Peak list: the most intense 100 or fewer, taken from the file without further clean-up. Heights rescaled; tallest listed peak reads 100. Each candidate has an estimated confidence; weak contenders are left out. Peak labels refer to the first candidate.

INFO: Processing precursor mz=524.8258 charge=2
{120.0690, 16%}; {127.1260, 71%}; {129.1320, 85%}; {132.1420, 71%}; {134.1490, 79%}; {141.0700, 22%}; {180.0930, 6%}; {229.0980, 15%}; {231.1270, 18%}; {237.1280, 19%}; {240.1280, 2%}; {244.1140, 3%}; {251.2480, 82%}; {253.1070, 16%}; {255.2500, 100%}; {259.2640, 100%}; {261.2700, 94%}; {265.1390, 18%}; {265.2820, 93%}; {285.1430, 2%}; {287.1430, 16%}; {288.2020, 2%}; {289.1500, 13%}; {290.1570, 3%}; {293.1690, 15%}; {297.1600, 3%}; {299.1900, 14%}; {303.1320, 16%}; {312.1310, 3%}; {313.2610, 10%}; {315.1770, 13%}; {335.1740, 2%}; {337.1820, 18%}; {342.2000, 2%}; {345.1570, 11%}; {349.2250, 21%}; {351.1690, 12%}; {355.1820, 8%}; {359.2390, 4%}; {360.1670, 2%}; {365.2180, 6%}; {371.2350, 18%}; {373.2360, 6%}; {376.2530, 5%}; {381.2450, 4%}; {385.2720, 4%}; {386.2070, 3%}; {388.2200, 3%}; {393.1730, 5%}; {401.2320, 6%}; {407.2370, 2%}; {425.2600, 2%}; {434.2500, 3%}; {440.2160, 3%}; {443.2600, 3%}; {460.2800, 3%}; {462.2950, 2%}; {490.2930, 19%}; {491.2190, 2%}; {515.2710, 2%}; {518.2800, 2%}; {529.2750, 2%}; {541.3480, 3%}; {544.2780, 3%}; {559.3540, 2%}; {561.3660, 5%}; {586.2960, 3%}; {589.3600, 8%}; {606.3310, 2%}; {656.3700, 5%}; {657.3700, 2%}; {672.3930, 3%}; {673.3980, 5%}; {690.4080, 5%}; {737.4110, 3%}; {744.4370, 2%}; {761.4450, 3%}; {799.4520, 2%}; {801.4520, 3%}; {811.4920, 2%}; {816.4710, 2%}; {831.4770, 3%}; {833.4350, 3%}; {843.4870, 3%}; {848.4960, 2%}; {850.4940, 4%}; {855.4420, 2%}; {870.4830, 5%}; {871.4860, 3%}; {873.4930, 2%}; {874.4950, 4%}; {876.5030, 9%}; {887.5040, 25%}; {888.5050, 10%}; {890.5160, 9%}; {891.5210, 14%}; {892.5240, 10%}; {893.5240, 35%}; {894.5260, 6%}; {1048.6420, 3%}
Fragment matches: 288.20 [y2], 359.24 [y3], 559.35 [y5], 673.40 [y6], 376.25 [b1], 490.29 [b2], 589.36 [b3], 690.41 [b4], 761.45 [b5], 443.26 [y4-NH3], 541.35 [y5-H2O], 656.37 [y6-NH3], 672.39 [b4-H2O], 462.30 [a2], 561.37 [a3], 1048.64 [prec], 127.13 [reporter], 129.13 [reporter], 132.14 [reporter], 134.15 [reporter], 657.37 [y6-NH3 13C]
Best match: (+304.21)-ANVTAIR
Confidence: 90%
Not ruled out: none found
Theoretical neutral mass: 1047.6361 Da; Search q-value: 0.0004; From protein: T-complex protein 1 subunit gamma (Cct3, G3HG83); Residues: 307-313; Organism: Cricetulus griseus; Stretches of unproven order: I6-R7

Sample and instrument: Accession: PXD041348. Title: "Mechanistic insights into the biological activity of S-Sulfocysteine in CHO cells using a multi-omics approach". Taxonomy: Cricetulus griseus. Sample details: run type: fraction series; strain: CHO-K1 GS; material: cells; extract: tryptic peptides, high pH reversed-phase fraction; fraction: fraction 3. The digesting enzyme was trypsin. Spectra from timsTOF Pro.